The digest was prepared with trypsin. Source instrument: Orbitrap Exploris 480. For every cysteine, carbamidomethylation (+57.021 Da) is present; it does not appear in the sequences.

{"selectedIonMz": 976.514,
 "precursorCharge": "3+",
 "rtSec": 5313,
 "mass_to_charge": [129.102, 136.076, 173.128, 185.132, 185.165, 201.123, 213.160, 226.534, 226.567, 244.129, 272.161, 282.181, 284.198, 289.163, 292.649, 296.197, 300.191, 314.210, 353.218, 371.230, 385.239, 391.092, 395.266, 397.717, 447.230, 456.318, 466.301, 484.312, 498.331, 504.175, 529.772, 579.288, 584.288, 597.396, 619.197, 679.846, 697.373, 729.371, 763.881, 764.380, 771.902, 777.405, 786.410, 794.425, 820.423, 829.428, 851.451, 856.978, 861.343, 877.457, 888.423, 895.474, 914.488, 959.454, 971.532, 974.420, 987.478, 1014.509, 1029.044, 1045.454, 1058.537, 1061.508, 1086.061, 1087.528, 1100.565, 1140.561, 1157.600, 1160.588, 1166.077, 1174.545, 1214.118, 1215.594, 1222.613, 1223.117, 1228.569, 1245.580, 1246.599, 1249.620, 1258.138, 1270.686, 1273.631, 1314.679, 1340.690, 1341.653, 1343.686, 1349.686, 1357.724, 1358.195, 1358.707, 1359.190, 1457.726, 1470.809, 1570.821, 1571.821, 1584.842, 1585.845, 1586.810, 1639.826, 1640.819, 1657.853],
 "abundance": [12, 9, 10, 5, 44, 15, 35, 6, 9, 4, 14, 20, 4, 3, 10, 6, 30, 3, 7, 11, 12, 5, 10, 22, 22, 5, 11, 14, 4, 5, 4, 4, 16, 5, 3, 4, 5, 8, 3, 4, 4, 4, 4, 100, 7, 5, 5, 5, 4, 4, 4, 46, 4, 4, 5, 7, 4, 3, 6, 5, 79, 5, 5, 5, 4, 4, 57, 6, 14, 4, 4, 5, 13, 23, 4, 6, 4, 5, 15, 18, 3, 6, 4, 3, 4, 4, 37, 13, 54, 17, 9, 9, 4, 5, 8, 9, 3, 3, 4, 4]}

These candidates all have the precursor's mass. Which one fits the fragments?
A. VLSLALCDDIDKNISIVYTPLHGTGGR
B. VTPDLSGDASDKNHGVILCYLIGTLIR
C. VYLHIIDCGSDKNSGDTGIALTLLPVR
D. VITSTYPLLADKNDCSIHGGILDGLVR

Candidate A. Matched b and y fragment ions: 36 for A, 1 for B, 5 for C and 4 for D.

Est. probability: 99%
Ion assignments: imm. Y at 136.076 | int LS-28 at 173.128 | a2 at 185.165 | int LS at 201.123 | b2 at 213.160 | int DK at 244.129 | int SLA at 272.161 | b3-18 at 282.181 | y3 at 289.163 | y6^2 at 292.649 | int LSL-18 at 296.197 | b3 at 300.191 | int LSL at 314.210 | int CDD at 391.092 | b4-18 at 395.266 | y8^2 at 397.717 | y5 at 447.230 | a5 at 456.318 | b5-18 at 466.301 | b5 at 484.312 | int LCDD at 504.175 | y10^2 at 529.772 | y6 at 584.288 | b6 at 597.396 | y7 at 697.373 | b13^2 at 729.371 | y8-17 at 777.405 | y8 at 794.425 | b15-18^2 at 820.423 | b15^2 at 829.428 | y16^2 at 856.978 | y9-18 at 877.457 | y9 at 895.474 | y17^2 at 914.488 | b9 at 987.478 | y10 at 1058.537 | y20^2 at 1086.061 | b10 at 1100.565 | y11 at 1157.600 | y21^2 at 1166.077 | b11 at 1215.594 | y22^2 at 1222.613 | y22^2 iso1 at 1223.117 | y23-17^2 at 1249.620 | y23^2 at 1258.138 | y12 at 1270.686 | y24^2 at 1314.679 | y13-17 at 1340.690 | b12 at 1343.686 | y25-17^2 at 1349.686 | y13 at 1357.724 | y25^2 at 1358.195 | b13 at 1457.726 | y14 at 1470.809 | b14 at 1570.821 | b14 iso1 at 1571.821 | y15 at 1584.842 | y15 iso1 at 1585.845 | b15-18 at 1639.826 | b15-17 at 1640.819 | b15 at 1657.853